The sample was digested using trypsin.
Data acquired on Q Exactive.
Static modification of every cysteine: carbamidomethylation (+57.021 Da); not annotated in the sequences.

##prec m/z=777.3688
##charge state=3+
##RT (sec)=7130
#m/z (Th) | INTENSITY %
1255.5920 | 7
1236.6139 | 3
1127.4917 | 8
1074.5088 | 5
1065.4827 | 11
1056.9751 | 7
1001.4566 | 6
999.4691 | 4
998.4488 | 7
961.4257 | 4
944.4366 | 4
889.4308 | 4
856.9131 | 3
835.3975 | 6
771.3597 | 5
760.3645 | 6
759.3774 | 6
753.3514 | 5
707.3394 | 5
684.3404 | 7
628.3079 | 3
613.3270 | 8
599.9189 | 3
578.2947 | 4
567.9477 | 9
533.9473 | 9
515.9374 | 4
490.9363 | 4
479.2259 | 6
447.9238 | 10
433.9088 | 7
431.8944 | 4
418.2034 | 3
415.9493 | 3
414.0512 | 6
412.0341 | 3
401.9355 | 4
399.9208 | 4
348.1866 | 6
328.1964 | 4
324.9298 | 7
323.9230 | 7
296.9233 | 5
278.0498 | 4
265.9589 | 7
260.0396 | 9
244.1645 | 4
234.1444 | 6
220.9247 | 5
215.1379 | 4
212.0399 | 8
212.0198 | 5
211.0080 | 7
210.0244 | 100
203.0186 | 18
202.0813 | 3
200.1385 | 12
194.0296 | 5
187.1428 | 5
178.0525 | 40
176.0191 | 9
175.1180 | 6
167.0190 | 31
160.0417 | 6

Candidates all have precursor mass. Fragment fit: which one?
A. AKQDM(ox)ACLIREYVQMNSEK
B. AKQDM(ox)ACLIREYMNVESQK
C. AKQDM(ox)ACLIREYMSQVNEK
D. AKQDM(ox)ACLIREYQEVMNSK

(D)

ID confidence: 0.99
Ion assignments:
234.1444,y2
348.1866,y3
479.2259,y4
578.2947,y5
707.3394,y6
835.3975,y7
418.2034,y7 2+
998.4488,y8
1127.4917,y9
944.4366,y15 2+
200.1385,b2
328.1964,b3
1056.9751,y17-H2O 2+
771.3597,parent-H2O 3+